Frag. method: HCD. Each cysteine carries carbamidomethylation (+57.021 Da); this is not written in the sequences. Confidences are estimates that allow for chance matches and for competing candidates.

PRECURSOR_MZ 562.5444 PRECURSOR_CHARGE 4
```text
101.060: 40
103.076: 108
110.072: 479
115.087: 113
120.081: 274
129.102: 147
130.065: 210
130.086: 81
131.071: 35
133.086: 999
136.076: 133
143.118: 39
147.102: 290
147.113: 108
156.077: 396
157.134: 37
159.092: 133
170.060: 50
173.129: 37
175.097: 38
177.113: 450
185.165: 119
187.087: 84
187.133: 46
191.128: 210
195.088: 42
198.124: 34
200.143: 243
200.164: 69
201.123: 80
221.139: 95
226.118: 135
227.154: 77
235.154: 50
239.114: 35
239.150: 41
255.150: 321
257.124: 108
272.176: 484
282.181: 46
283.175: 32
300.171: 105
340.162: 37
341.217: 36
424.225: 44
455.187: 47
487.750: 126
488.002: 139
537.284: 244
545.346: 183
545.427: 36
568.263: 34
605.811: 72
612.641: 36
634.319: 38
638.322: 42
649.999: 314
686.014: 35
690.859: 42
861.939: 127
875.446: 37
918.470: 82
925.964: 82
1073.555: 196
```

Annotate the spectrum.
272.176,a(2)
110.072,imm(H)
156.077,y(1)
649.999,y(17)+++
120.081,imm(F)
537.284,y(9)++
1073.555,y(9)
488.002,y(17)++++ 13C
159.092,imm(W)
861.939,y(15)++
487.750,y(17)++++
257.124,y(2)
300.171,b(2)
925.964,y(16)++
605.811,y(10)++
455.187,int. PQND
690.859,y(12)++
634.319,y(11)++
340.162,int. PQN
239.114,y(2)-H2O

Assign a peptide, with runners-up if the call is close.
{"WLPQNDLLGHPMTRAFITH": "99%"}